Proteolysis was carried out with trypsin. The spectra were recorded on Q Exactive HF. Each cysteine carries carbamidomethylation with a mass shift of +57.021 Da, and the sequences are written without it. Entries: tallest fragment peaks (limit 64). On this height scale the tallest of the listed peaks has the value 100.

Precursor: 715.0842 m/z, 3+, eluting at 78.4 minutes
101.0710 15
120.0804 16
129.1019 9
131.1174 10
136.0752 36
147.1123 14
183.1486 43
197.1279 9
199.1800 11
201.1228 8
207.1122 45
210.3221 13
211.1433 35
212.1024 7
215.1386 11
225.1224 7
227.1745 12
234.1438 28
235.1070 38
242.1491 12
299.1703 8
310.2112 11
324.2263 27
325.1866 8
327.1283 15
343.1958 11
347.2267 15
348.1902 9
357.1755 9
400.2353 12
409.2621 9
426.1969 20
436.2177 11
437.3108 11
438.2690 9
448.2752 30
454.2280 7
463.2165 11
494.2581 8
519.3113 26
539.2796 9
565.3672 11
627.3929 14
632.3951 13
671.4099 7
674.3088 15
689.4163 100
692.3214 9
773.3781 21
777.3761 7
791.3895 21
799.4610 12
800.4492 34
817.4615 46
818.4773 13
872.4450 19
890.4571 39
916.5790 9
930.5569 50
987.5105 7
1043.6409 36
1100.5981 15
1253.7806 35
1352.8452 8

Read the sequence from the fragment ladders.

Converting the precursor at m/z 715.0842 (3+) to neutral mass gives 2142.231 Da.

We read the y series from the C-terminus, starting from water plus a proton (19.018):
y1 147.1123: +128.0945 = K
y2 234.1438: +87.0315 = S
y3 347.2267: +113.0829 = L/I
y4 448.2752: +101.0485 = T
y5 519.3113: +71.0361 = A
y6 632.3951: +113.0838 = L/I
y7 689.4163: +57.0212 = G
y9 930.5569: +241.1406 = a gap consistent with L/I + Q
y10 1043.6409: +113.0840 = L/I
y12 1253.7806: +210.1397 = a gap consistent with L/I + P
y13 1352.8452: +99.0646 = V
How far from the last y ion to MH+? 790.39 = a gap, not read here

Take a proton (1.007) as the start and read the b series from the N-terminus:
b2 235.1070: +234.0997 = a gap consistent with A + Y, or F + S, or H + P
b3 348.1902: +113.0832 = L/I
b4 463.2165: +115.0263 = D
b6 692.3214: +229.1049 = a gap consistent with Q + T
b7 791.3895: +99.0681 = V
b8 890.4571: +99.0676 = V
b9 987.5105: +97.0534 = P
b10 1100.5981: +113.0876 = L/I

Sequence with mass gaps: [gap 234.0997]LD[gap 229.1049]VVPLL[gap 241.1406]GLATLSK. Any L could be I.

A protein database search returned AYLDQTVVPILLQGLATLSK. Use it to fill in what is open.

AY weighs 234.100, for the gap of 234.0997.
QT weighs 229.106, for the gap of 229.1049.
LQ weighs 241.143, for the gap of 241.1406.
The whole peptide comes to 2142.230 Da, against 2142.231 measured.

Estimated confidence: firm, 99%
Peak labels:
- y1 +K, 147.1123
- y2 +S, 234.1438
- y3 +L, 347.2267
- y4 +T, 448.2752
- y5 +A, 519.3113
- y6 +L, 632.3951
- y7 +G, 689.4163
- y9 +LQ, 930.5569
- y10 +L, 1043.6409
- y12 +PI, 1253.7806
- y12 2+, 627.3929
- y13 +V, 1352.8452
- b2 +AY, 235.1070
- b3 +L, 348.1902
- b4 +D, 463.2165
- b6 +QT, 692.3214
- b7 +V, 791.3895
- b8 +V, 890.4571
- b9 +P, 987.5105
- b10 +I, 1100.5981
- y1-H2O, 129.1019
- y7-H2O, 671.4099
- y8-H2O, 799.4610
- y8-NH3, 800.4492
- y8-H2O 2+, 400.2353
- b6-H2O, 674.3088
- b7-H2O, 773.3781
- b8-H2O, 872.4450
- a2, 207.1122
- PI-CO internal, 183.1486
- VP internal, 197.1279
- IL-CO internal, 199.1800
- TV internal, 201.1228
- PI internal, 211.1433
- TL internal, 215.1386
- IL internal, 227.1745
- LQ internal, 242.1491
- LQG internal, 299.1703
- VPI internal, 310.2112
- PIL internal, 324.2263
- GLAT internal, 343.1958
- LDQ internal, 357.1755
- PILL internal, 437.3108
- PILLQ internal, 565.3672
- imm(Q), 101.0710
- imm(Y), 136.0752